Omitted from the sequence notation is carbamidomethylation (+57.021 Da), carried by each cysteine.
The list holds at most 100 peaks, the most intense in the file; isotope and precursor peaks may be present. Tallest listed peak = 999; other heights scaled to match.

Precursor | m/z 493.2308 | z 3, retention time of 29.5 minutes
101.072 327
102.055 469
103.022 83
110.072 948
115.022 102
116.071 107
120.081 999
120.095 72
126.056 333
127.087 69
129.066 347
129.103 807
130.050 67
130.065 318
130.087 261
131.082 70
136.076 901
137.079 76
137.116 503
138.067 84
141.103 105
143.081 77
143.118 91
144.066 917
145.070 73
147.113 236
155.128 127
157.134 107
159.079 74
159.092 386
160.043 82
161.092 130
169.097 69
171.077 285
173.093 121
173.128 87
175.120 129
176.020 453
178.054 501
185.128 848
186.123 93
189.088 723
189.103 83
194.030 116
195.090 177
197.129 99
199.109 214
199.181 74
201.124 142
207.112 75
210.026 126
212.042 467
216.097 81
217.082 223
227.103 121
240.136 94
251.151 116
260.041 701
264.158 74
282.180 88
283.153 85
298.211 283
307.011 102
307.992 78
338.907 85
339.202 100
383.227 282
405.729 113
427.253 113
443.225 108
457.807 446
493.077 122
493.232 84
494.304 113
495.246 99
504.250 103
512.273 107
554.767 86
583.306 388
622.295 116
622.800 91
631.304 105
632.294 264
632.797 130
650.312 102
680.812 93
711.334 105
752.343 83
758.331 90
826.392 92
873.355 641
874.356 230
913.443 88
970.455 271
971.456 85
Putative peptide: DTPGHGSGWAETPR[+10.0083]
Est. probability: 99%
Mods: a heavy SILAC label on R14
Theoretical neutral mass: 1476.6621 Da
Backbone bonds with an ion: 9 of 13
Neutral mass: 1476.671 Da
Marked peaks: 185.13 -> y1, 282.18 -> y2, 383.23 -> y3, 512.27 -> y4, 583.31 -> y5, 826.39 -> y7, 913.44 -> y8, 970.46 -> y9, 631.30 -> y12^2, 217.08 -> b2, 495.25 -> y4-NH3, 283.15 -> y5-H2O^2, 622.30 -> y12-H2O^2, 189.09 -> a2, 102.06 -> immonium E, 110.07 -> immonium H, 159.09 -> immonium W, 622.80 -> y12-H2O^2 isotope, 971.46 -> y9 isotope

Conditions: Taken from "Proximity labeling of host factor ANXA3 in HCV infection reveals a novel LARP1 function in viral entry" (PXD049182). Proteolysis: trypsin. MS/MS on Q Exactive, fragmentation by HCD.